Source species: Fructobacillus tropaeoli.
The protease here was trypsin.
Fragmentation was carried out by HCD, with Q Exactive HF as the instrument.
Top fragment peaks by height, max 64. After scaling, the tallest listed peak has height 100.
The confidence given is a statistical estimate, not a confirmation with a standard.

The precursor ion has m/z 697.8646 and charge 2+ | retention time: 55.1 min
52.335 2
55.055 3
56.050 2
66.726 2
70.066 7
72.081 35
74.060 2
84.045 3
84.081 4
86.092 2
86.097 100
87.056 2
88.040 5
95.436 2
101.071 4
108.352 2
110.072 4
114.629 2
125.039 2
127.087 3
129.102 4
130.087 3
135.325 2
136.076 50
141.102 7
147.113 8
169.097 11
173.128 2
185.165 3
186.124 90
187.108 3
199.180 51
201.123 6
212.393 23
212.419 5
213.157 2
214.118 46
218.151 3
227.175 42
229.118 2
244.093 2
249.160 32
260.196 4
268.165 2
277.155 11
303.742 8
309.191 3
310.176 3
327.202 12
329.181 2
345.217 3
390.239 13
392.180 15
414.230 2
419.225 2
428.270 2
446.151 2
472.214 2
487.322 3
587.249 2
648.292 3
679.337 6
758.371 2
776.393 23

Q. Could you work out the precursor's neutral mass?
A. 1393.715 Da, found by subtracting 1.00728 from the m/z and multiplying the difference by 2.

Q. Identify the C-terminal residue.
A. It is lysine (K).

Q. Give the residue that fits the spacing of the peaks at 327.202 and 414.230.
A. That is a gap of 87.028, so it matches serine (S) (residue mass 87.032).

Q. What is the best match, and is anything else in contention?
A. NVLSYSDENILK
Confidence: fairly confident, 90%

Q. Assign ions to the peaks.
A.
V immonium: 72.08
E-H2O immonium: 84.05
K-NH3 immonium: 84.08
L/I immonium: 86.10
a1: 87.06
D immonium: 88.04
y1-H2O: 129.10
y1-NH3: 130.09
Y immonium: 136.08
y1: 147.11
internal LS-CO: 173.13
internal VL-CO: 185.17
a2: 186.12
internal IL-CO: 199.18
internal LS: 201.12
internal VL: 213.16
b2: 214.12
internal IL: 227.18
internal EN: 244.09
y2: 260.20
b3-H2O: 309.19
b3-NH3: 310.18
b3: 327.20
b4: 414.23
internal SDEN: 446.15
y4: 487.32

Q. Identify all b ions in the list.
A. b2, b3 and b4.